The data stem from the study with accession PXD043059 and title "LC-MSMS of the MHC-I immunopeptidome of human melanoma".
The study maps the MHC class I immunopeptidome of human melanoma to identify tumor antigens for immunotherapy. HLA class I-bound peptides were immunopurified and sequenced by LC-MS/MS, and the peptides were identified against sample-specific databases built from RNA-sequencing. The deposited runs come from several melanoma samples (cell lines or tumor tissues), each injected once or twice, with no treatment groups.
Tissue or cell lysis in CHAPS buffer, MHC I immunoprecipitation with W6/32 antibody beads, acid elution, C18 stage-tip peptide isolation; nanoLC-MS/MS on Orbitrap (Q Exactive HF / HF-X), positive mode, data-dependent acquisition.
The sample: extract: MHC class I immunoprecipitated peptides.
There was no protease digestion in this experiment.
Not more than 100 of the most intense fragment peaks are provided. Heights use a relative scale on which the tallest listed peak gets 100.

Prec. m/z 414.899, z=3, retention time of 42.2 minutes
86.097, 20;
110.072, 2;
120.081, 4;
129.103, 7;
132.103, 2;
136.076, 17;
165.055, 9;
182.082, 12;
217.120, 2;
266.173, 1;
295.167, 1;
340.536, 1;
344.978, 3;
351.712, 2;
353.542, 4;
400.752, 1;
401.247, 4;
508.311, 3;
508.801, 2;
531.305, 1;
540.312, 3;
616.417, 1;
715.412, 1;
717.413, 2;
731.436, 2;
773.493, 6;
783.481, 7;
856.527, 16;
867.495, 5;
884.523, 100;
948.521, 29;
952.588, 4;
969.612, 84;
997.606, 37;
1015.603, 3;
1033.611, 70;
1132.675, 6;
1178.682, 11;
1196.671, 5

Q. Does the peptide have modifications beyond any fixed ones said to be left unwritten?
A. Yes. Modification entry: oxidation on M7.

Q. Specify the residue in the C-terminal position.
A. Y = tyrosine.

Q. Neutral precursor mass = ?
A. 1241.675 Da, where the mass equals 3 times (m/z − 1.00728).

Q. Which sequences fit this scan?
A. RRNFKVM(+15.99)IY
Confidence in the match: very high, 99%

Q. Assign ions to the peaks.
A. b7-CH4SO 884.523, b8-CH4SO 997.606, b7 948.521, imm L/I 86.097, imm Y 136.076, y1 182.082, b6-H2O 783.481, b6++ 401.247, imm F 120.081, b5++ 351.712, b8++ 531.305, y2 295.167

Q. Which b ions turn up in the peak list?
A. b5, b6, b7 and b8.